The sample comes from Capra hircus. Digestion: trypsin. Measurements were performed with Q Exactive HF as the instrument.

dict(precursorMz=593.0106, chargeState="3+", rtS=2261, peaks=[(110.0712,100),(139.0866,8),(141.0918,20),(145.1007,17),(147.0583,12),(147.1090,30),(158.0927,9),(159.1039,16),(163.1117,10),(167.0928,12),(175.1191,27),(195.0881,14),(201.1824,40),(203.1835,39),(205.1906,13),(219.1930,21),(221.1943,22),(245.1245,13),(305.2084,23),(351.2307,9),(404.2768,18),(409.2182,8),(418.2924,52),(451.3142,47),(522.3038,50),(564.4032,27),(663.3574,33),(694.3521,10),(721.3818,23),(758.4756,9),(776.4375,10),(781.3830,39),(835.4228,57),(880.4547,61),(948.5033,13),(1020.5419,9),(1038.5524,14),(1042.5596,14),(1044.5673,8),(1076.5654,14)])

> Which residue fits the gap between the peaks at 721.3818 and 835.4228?
The match is asparagine (N): gap 114.0410, residue mass 114.0429.

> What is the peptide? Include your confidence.
(itraq8)-LC(cam)E(me)NIAGHLK(itraq8)
Estimated confidence: strong, 90%
Other candidates: -

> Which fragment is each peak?
110.0712 Imm-H
305.2084 intact tag
351.2307 y3++
418.2924 b1
451.3142 y1
564.4032 y2
721.3818 b3
758.4756 y4
835.4228 b4
948.5033 b5
1076.5654 b7